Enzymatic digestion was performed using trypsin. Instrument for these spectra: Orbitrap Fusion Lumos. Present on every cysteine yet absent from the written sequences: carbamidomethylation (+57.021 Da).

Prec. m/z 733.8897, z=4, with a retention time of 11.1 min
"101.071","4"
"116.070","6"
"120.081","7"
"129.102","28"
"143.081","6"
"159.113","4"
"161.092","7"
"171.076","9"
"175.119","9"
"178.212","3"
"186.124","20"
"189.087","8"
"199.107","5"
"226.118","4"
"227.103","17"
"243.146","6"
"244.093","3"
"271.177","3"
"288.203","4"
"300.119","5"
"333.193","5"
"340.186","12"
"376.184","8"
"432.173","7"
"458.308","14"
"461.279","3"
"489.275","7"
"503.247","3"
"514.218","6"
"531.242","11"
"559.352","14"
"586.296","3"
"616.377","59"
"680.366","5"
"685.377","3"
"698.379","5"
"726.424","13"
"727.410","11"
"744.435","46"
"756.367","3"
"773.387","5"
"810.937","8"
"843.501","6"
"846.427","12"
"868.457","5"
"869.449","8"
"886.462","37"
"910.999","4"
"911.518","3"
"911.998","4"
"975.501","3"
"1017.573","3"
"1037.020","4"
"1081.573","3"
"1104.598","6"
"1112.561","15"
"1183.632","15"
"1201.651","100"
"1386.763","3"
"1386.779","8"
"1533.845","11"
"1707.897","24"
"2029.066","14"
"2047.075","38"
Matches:
1. STENVNKLPELSSFGKPSSSVQGTGLIR (confidence 0.99)
PTMs: none
Elemental formula: C126H210N36O44
Calculated mass: 2931.5302 Da
Precursor error: -0.2 ppm
Share of listed intensity explained: 84%
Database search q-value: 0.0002
Neutral mass: 2931.530 Da
Residues whose order the peaks leave open: S1-T2, E3-N4, N6-K7, P9-E10, G15-K16, G25-L26
Peaks accounted for: 101.071 imm. Q; 120.081 imm. F; 161.092 a2; 171.076 b2-H2O; 175.119 y1; 186.124 internal GK; 189.087 b2; 199.107 internal PE-CO; 227.103 internal PE; 243.146 internal NK; 244.093 internal EN; 271.177 y2-NH3; 288.203 y2; 300.119 b3-H2O; 333.193 internal FGK; 340.186 internal LPE; 432.173 b4; 458.308 y4; 503.247 a5; 514.218 b5-NH3; 531.242 b5; 559.352 y5; 616.377 y6; 685.377 y14-NH3²⁺; 726.424 y7-H2O; 727.410 y7-NH3; 744.435 y7; 773.387 b7; 810.937 y16²⁺; 843.501 y8; 868.457 b8-H2O; 869.449 b8-NH3; 886.462 b8; 910.999 y18²⁺; 1017.573 y10; 1037.020 b20-NH3²⁺; 1104.598 y11; 1112.561 b10; 1183.632 y12-H2O; 1201.651 y12; 1386.763 y14; 1533.845 y15; 1707.897 y17; 2029.066 y20-H2O; 2047.075 y20